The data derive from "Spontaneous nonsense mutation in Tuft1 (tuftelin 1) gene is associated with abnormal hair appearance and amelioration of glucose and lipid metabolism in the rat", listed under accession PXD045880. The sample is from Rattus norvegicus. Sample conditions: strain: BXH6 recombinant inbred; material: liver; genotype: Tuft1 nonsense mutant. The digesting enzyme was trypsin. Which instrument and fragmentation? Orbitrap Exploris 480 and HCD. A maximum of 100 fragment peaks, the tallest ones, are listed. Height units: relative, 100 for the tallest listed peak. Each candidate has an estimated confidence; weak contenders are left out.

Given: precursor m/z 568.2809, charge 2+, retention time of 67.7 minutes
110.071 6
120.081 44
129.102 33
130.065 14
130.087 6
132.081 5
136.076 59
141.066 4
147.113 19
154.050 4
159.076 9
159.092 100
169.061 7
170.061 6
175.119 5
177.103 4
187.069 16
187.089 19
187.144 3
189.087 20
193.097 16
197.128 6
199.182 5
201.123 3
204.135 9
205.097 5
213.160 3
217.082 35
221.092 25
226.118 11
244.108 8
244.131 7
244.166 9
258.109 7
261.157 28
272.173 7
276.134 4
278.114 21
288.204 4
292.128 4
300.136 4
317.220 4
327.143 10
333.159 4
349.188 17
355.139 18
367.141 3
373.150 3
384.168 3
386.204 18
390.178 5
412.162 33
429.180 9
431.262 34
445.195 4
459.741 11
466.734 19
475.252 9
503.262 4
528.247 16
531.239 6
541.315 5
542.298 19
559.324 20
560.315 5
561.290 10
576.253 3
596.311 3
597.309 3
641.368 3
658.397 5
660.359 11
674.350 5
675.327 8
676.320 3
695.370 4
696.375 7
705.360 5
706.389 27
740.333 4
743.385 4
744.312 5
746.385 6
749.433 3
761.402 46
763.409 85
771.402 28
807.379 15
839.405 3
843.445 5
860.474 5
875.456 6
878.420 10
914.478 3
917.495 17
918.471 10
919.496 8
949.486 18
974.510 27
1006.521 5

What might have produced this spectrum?
  EGWGFQGLNK, very strong, 99%

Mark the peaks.
ion	m/z
imm F	120.081
y1-H2O	129.102
y1-NH3	130.087
y1	147.113
a2	159.076
imm W	159.092
b2-H2O	169.061
internal-GF-CO	177.103
b2	187.069
internal-GF	205.097
internal-GW	244.108
y2-NH3	244.131
y2	261.157
internal-FQ	276.134
internal-GFQ	333.159
b3-H2O	355.139
b3	373.150
internal-GFQG	390.178
b4-H2O	412.162
y4	431.262
y8-NH3++	466.734
y8++	475.252
y5-NH3	542.298
y5	559.324
y6	706.389
b7-H2O	744.312
y7-NH3	746.385
y7	763.409
y8	949.486
y9	1006.521

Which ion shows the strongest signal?
m/z 159.092, ion imm W, the immonium ion of tryptophan.

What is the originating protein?
Mitochondrial 2-oxodicarboxylate carrier (Slc25a21, Q99JD3), residues 160 to 169.

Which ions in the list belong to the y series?
y1, y2, y4, y5, y6, y7, y8 and y9.